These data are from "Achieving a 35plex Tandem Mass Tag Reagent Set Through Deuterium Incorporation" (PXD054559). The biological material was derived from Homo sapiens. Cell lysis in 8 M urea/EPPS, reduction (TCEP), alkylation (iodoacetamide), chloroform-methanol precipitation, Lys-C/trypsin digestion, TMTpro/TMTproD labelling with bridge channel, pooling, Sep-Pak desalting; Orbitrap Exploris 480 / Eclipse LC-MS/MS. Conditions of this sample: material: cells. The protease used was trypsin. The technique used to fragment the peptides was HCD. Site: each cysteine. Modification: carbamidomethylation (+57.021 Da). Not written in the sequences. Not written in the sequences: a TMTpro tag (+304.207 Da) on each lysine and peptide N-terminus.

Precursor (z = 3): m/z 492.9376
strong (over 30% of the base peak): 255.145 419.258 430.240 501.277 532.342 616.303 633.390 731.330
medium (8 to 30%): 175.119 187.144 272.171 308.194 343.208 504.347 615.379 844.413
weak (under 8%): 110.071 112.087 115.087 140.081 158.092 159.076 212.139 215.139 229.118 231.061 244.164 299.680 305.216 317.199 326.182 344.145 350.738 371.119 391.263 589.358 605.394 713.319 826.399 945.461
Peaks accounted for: 419.26: b1; 532.34: b2; 501.28: y5; 731.33: y7; 255.15: y2-NH3; 616.30: y6; 430.24: y4; 633.39: b3; 615.38: b3-H2O; 844.41: y8; 504.35: a2; 272.17: y2; 187.14: int(IT-CO); 175.12: y1; 343.21: y3; 391.26: a1; 231.06: int(DD); 713.32: y7-H2O; 159.08: int(AS); 326.18: y3-NH3; 305.22: cleaved tag; 215.14: int(IT); 229.12: int(LD); 158.09: y1-NH3; 344.15: int(LDD); 826.40: y8-H2O; 945.46: y9; 112.09: R-NH3 immonium; 605.39: a3
Hits:
1) NITLDDASAPR (0.99)
Modified residues: only the fixed ones; Chemical formula: C56[13C]7H106N16[15N]2O22; Calculated monoisotopic mass: 1475.7905 Da; Mass error: +0.3 ppm; Bond coverage: 10 of 10; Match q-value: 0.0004; From protein: Cold shock domain-containing protein E1 (CSDE1, O75534); Location: 759-769; Order not fixed by the main ion series: none